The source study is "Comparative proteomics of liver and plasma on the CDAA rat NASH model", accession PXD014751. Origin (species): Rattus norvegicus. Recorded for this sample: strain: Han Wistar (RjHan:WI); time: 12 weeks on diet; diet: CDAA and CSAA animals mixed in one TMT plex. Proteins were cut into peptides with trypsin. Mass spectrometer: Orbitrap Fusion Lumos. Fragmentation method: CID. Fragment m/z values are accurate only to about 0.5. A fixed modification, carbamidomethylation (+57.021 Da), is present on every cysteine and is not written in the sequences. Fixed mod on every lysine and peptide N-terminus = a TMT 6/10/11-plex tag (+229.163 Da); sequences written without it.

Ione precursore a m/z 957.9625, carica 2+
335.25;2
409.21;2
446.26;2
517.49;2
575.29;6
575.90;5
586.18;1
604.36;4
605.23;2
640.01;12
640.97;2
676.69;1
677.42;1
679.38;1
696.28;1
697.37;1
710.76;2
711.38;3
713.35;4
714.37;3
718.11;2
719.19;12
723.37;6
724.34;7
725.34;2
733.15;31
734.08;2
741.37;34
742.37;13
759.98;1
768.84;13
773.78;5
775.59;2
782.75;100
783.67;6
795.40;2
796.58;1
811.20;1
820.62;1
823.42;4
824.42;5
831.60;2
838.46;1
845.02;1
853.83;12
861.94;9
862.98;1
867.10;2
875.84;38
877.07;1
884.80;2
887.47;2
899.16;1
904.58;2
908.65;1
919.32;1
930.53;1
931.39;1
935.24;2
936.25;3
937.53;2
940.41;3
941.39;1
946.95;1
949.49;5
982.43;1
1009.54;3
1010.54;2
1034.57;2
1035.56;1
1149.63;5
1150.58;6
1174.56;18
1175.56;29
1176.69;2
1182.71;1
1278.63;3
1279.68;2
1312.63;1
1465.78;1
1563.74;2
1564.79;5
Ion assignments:
y9+: 1174.56
b3+ +SEA: 517.49
b4+ +S: 604.36
b5+ +H: 741.37
b9+: 1149.63
b9++: 575.29
b10+ +E: 1278.63
b10++: 640.01
b11++ +W: 733.15
b12++ +V: 782.75
b13++ +W: 875.84
b5-H2O+: 723.37
a5+: 713.35
b4+ iso1: 605.23
b5+ iso1: 742.37
b10+ iso1: 1279.68
Best candidate: SEASHPPVDEWVWF (very strong)
Theoretical neutral mass: 1913.9151 Da | Matched intensity: 58% | Cleavages seen: 8 of 13 | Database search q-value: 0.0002 | Taxon: Rattus norvegicus | Observed mass: 1913.910 Da | Cleavage: one end was not made by the enzyme | Residues the ladder does not order: S1-A3, P6-D9